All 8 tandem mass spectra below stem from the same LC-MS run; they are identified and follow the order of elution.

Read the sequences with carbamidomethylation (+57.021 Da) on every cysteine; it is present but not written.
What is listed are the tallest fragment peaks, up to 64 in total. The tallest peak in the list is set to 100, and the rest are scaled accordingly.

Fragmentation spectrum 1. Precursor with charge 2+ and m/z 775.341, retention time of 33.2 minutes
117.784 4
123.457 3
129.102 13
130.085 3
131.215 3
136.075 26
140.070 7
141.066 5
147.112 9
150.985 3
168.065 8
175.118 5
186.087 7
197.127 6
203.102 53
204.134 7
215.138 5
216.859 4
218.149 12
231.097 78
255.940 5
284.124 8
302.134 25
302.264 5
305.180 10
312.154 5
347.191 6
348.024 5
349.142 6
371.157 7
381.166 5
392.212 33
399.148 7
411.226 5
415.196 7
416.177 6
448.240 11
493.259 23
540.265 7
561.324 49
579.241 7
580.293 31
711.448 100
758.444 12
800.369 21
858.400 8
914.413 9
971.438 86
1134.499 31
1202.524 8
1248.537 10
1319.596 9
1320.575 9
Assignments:
y(1)-H2O 129.10
y(1)-NH3 130.09
imm(Y) 136.08
y(1) 147.11
internal AN 186.09
a(2) 203.10
y(2) 204.13
b(2) 231.10
b(3)-H2O 284.12
b(3) 302.13
y(3) 305.18
y(4) 392.21
b(4)-NH3 399.15
b(4) 416.18
y(5) 493.26
b(5) 579.24
y(6) 580.29
y(8) 800.37
y(9) 914.41
y(10) 971.44
y(11) 1134.50
y(12) 1248.54
y(13) 1319.60
Top hit: TEANYGNGYSTSTGK - 0.99

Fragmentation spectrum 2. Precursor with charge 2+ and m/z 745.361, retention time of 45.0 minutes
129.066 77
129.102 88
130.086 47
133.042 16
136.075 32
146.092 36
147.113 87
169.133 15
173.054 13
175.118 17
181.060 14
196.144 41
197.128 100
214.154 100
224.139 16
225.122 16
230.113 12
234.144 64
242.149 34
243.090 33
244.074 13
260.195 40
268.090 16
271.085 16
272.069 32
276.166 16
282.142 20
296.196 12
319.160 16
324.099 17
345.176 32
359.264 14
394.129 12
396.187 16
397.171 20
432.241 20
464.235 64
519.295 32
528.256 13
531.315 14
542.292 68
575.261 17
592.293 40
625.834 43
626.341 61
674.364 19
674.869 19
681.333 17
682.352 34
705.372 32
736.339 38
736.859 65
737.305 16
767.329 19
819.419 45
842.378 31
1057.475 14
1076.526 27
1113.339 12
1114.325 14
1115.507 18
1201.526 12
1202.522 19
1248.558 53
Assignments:
y(1)-H2O 129.10
y(1)-NH3 130.09
y(1) 147.11
internal GD 173.05
a(2) 214.15
b(2)-H2O 224.14
b(2)-NH3 225.12
internal QT 230.11
y(2) 234.14
b(2) 242.15
b(3)-NH3 282.14
y(3)-H2O 345.18
b(4)-H2O 396.19
b(4)-NH3 397.17
y(4) 464.24
y(5)-NH3 575.26
y(5) 592.29
y(12)²⁺ 681.33
y(6) 705.37
prec-NH3²⁺ 736.86
b(7)-H2O 767.33
y(7) 819.42
y(9) 1076.53
y(11) 1248.56
Top hit: QLGDEQNLQTESK - 0.99

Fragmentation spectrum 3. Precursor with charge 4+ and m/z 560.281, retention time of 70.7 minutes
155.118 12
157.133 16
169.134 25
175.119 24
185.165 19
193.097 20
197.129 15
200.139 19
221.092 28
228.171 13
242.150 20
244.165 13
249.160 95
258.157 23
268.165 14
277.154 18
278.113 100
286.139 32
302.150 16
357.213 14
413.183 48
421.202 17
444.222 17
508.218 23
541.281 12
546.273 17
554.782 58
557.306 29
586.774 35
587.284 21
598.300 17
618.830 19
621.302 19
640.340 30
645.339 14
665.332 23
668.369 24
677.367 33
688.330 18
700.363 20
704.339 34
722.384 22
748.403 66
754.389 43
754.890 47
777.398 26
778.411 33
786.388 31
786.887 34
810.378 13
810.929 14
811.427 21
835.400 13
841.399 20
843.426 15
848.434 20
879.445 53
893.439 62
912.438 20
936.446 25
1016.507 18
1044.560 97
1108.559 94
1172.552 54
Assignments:
y(1) 175.12
a(2) 249.16
y(2)-CH4SO 258.16
b(2) 277.15
y(5)-H2O²⁺ 302.15
y(4)-CH4SO 444.22
y(4) 508.22
y(5)-CH4SO 557.31
y(5) 621.30
y(12)²⁺ 700.36
y(6)-CH4SO 704.34
y(14)-CH4SO²⁺ 754.39
y(14)-CH4SO²⁺ 13C 754.89
y(14)²⁺ 786.39
y(14)²⁺ 13C 786.89
y(7)-CH4SO 841.40
y(8)-CH4SO 912.44
y(10)-CH4SO 1108.56
y(10) 1172.55
Top hit: IYGGYIGDVKPVAHM(+15.99)IGEM(+15.99)R - 0.90

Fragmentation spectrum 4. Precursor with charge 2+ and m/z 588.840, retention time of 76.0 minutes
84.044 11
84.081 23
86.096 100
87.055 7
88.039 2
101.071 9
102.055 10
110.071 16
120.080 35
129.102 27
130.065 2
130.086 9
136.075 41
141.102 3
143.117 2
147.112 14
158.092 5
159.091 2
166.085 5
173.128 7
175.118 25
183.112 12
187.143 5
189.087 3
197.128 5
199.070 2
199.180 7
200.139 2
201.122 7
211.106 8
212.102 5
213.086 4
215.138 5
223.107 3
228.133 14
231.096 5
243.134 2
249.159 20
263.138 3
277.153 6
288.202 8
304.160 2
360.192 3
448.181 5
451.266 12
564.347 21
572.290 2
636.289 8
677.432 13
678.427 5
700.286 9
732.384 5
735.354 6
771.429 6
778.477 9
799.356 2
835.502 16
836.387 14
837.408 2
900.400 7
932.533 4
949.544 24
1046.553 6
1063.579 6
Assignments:
imm(L/I) 86.10
imm(N) 87.06
imm(Y) 136.08
y(1)-NH3 158.09
y(1) 175.12
internal TI-CO 187.14
internal TI-H2O 197.13
a(2) 200.14
b(2)-NH3 211.11
internal TI 215.14
b(2) 228.13
internal LY-CO 249.16
internal LY 277.15
y(2) 288.20
y(3) 451.27
y(4) 564.35
y(5) 677.43
y(6) 778.48
y(7) 835.50
y(8) 949.54
y(9)-NH3 1046.55
y(9) 1063.58
Top hit: LNNGTILYLR - 0.99

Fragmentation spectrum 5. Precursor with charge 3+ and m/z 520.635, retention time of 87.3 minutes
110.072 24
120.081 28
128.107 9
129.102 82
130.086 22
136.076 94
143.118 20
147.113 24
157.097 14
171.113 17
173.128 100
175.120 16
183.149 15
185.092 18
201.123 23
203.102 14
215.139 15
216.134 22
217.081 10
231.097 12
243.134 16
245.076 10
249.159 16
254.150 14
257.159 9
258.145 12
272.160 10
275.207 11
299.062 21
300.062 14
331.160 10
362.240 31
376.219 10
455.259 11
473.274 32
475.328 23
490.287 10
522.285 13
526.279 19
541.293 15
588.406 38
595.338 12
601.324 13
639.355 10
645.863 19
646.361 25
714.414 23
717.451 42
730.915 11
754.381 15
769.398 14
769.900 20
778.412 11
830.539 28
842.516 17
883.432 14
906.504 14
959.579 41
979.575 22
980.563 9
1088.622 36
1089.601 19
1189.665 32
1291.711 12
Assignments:
a(2) 129.10
y(1)-NH3 130.09
y(1) 147.11
b(2) 157.10
internal GLT-H2O 254.15
internal GLT 272.16
y(2) 275.21
y(3) 362.24
y(4) 475.33
y(5) 588.41
y(10)²⁺ 595.34
b(6) 601.32
y(11)²⁺ 645.86
y(11)²⁺ 13C 646.36
y(6) 717.45
y(13)²⁺ 730.92
y(7) 830.54
y(8) 959.58
y(9) 1088.62
y(10) 1189.67
Top hit: VGLTTEELELLSKK - 0.99

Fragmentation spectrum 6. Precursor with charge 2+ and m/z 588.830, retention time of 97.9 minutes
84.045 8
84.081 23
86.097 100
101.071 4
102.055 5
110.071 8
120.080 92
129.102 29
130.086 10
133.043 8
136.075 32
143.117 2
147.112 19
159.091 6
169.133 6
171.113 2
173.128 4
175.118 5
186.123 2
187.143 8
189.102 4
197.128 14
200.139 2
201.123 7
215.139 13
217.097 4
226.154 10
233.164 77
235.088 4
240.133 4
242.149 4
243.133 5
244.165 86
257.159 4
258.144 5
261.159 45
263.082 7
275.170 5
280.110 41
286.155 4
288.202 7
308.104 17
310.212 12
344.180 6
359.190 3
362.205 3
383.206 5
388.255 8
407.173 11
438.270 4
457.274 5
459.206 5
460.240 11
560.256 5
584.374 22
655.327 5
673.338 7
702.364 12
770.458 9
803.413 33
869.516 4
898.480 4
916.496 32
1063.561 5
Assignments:
imm(E-H2O) 84.05
imm(K-NH3) 84.08
imm(L/I) 86.10
imm(E) 102.06
imm(F) 120.08
y(1)-H2O 129.10
y(1)-NH3 130.09
y(1) 147.11
internal LT-CO 187.14
internal LT-H2O 197.13
internal LT 215.14
y(2)-H2O 226.15
a(2) 233.16
internal LE 243.13
y(2) 244.17
b(2) 261.16
internal TLE 344.18
y(3) 359.19
internal FLT 362.21
internal LETD 459.21
y(4) 460.24
y(6) 702.36
y(7) 803.41
y(8)-H2O 898.48
y(8) 916.50
y(9) 1063.56
Top hit: LFLTLETDPK - 0.99

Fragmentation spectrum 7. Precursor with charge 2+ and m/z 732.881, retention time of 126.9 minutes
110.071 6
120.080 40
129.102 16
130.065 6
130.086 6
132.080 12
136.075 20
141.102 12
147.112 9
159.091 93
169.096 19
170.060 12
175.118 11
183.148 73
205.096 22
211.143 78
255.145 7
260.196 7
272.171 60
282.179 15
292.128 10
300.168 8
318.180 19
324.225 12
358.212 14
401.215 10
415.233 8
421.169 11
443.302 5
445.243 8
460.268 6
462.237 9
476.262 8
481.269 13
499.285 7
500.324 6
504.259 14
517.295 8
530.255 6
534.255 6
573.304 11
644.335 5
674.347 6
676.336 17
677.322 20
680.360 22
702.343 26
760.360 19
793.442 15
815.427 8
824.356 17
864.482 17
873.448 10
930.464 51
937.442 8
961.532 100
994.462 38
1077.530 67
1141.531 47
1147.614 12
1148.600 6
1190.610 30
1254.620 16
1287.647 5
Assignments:
imm(F) 120.08
y(1) 175.12
a(2) 183.15
b(2) 211.14
y(2)-NH3 255.15
y(2) 272.17
b(3) 324.23
internal PLF 358.21
y(3) 401.22
internal PLFG 415.23
y(4) 530.26
y(11)-CH4SO²⁺ 644.34
y(11)²⁺ 676.34
y(5) 677.32
y(6)-CH4SO 760.36
y(6) 824.36
y(7)-CH4SO 873.45
y(8)-CH4SO 930.46
y(7) 937.44
y(8) 994.46
y(9)-CH4SO 1077.53
y(9) 1141.53
y(10)-CH4SO 1190.61
y(10) 1254.62
Top hit: LPLFGLM(+15.99)FEEPR - 0.99
Apparently also in the isolation window: FGIWPAIYQEIK, charge 2, m/z 732.90; its peaks: y(1) 147.11, b(2) 205.10, y(2) 260.20, b(3) 318.18, b(4) 504.26, y(4) 517.30, y(5) 680.36, y(6) 793.44, y(7) 864.48, y(8) 961.53, y(9) 1147.61

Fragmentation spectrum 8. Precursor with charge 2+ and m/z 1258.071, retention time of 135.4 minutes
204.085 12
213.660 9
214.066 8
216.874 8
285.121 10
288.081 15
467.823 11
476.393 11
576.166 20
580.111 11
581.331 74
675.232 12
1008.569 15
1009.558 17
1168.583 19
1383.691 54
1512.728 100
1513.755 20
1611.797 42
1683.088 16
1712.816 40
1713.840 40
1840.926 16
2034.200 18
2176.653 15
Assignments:
b(3) 288.08
b(6) 576.17
y(5) 581.33
b(7) 675.23
y(9) 1008.57
y(10) 1168.58
y(12) 1383.69
y(13) 1512.73
y(14) 1611.80
y(16) 1840.93
Top hit: DDGAGCVQTVESQCSNLISTFVK - 0.90

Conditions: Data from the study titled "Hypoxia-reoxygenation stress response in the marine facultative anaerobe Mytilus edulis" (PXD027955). This sample is of Mytilus edulis origin. Experimental condition: material: digestive gland mitochondria; extract: phosphoprotein enrichment; treatment: normoxic control. The protease used was trypsin. Data were collected on Q Exactive.